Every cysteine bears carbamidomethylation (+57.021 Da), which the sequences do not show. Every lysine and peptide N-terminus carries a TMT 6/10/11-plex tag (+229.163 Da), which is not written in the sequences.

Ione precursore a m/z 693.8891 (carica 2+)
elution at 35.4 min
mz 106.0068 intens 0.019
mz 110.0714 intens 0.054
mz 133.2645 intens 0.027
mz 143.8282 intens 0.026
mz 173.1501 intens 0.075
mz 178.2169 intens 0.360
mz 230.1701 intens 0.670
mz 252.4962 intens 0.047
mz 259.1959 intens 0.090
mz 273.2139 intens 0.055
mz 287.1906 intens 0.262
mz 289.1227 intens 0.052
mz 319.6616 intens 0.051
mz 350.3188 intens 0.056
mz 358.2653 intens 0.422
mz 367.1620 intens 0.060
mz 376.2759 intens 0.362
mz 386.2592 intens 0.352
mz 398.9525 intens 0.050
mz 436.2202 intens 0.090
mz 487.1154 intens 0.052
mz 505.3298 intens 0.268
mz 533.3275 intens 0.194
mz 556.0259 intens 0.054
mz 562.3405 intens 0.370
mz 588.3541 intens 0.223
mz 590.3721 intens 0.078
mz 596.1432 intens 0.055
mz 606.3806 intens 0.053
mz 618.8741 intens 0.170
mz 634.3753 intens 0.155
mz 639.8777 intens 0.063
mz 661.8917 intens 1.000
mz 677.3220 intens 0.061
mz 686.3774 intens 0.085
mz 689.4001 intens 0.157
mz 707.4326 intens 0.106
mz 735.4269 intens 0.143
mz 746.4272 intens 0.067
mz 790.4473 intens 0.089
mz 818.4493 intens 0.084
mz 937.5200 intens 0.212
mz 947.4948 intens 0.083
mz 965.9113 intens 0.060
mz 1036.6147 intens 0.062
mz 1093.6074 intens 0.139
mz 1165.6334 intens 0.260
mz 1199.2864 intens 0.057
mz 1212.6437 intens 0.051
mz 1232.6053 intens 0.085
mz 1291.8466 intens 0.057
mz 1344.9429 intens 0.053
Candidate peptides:
1. GVFTTM(+15.99)EK | confident
PTMs: oxidation on M6; Error: +0.4 ppm; Bond coverage: 6 of 7; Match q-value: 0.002; Cleavage: one end was not made by the enzyme; Order taken from the database: M6-E7
Peak identities: y(1) 376.2759; b(1) 287.1906; b(2) 386.2592; b(3) 533.3275; b(4) 634.3753; b(5) 735.4269; y(3)-64 588.3541; y(4)-64 689.4001; y(5)-64 790.4473; y(6)-64 937.5200; a(1) 259.1959; a(2) 358.2653; a(3) 505.3298; a(4) 606.3806; a(5) 707.4326; parent-64^2 661.8917; tag ion 230.1701

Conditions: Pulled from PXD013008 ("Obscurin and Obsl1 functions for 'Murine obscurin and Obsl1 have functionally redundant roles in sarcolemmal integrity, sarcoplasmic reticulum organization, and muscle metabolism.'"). The sample is from Mus musculus. Sample conditions: run type: fraction series; material: tibialis anterior muscle. The protease used was trypsin. Mass spectrometer: LTQ Orbitrap Elite. Fragmentation method: HCD.